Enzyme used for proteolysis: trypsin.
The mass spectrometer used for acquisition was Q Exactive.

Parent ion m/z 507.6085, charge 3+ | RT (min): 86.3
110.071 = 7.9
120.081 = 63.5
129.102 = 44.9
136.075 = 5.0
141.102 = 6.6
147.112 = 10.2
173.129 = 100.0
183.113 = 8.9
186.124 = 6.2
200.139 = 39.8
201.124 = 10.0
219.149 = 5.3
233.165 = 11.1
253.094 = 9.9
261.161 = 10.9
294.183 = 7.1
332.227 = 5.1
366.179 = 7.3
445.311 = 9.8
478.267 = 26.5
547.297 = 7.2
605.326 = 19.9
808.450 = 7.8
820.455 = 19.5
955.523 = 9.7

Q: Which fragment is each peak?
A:
y1 +K 147.11
y3 +GK 332.23
y4 +L 445.31
y7 +FTD 808.45
y8 +F 955.52
y8^2 478.27
b2 +SL 201.12
y1-H2O 129.10
b2-H2O 183.11
a2 173.13
GK internal 186.12
DH internal 253.09
LDH internal 366.18
immonium H 110.07
immonium F 120.08

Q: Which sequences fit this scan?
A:
- SLLDHFFTDLGKK 99%

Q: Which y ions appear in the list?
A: y1, y3, y4, y7 and y8.

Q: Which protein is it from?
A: Phragmoplastin (LOC101251925, A0A3Q7ELS6), residues 555 to 567 (other genes whose proteins hold it: 1).

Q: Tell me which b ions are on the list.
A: b2.